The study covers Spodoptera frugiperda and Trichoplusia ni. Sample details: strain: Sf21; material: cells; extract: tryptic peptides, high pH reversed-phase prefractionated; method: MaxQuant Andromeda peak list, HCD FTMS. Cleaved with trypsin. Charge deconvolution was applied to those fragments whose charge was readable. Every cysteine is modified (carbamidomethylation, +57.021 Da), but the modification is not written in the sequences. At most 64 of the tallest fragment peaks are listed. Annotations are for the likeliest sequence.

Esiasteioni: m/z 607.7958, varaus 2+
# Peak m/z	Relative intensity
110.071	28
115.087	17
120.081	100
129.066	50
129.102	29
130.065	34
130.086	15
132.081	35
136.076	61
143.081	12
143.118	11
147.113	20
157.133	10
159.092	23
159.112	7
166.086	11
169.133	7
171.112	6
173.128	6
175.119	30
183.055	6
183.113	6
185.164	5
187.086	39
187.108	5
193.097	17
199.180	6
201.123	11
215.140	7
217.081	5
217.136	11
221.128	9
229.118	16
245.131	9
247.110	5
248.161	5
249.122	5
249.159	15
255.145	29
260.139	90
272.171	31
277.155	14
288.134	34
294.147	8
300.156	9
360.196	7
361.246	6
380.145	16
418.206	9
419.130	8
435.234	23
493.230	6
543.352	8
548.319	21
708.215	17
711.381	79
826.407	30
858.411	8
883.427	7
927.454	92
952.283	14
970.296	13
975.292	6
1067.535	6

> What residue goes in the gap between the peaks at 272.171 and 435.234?
Between the peaks lies a gap of 163.063, matching tyrosine (Y), for which the residue mass is 163.063.

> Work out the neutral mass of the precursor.
1213.577 Da, obtained as 2 × (m/z − 1.00728).

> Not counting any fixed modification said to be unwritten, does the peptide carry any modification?
No modifications to list.

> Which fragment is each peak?
y1 +R (175.12); y2 +P (272.17); y3 +Y (435.23); y4 +L (548.32); y5 +Y (711.38); y6 +D (826.41); y7 +T (927.45); b2 +TW (288.13); y2-17 (255.15); y3-17 (418.21); a2 (260.14); int(TD) (217.08); int(YL-28) (249.16); int(YL) (277.16); int(TDY) (380.15); int(TDYL) (493.23); Imm-Y (136.08); Imm-W (159.09)

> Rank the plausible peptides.
TWTDYLYPR, 0.99

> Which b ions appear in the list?
b2.